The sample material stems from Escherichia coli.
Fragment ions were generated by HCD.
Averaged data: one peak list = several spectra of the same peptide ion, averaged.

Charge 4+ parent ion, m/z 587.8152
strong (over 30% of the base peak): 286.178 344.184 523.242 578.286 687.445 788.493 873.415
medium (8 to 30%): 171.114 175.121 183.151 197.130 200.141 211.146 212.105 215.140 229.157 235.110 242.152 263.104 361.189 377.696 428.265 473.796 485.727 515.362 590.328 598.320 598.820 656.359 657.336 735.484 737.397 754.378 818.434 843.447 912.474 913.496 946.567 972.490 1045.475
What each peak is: 175.121 [y1] | 286.178 [a3] | 590.328 [y5] | 737.397 [y6] | 843.447 [b7]
Suggested sequence: EAIREMIKDGQVGAIFNTVTR
Certainty: weak, 60%